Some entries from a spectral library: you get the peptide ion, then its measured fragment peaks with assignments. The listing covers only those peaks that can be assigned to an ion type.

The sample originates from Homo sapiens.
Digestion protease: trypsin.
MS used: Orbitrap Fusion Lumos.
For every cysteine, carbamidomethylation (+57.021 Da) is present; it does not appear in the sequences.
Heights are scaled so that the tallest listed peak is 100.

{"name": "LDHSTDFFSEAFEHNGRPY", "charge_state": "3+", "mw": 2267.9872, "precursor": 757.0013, "m_z": [279.134,348.166,366.177,372.183,492.255,545.761,606.300,669.290,680.965,743.358,800.868,816.353,952.411,963.423,1019.467,1032.445,1090.504,1219.544,1250.529,1306.578], "h": [25,21,42,40,32,17,69,21,24,100,16,29,28,16,67,16,54,23,17,47], "annotation": ["y2","b3-H2O","b3","y6++","y4","y9++","y5","b6","y17+++","y6","y13++","b7","y16++","b8","y8","b9-H2O","y9","y10","b11","y11"]}
P(correct): 0.99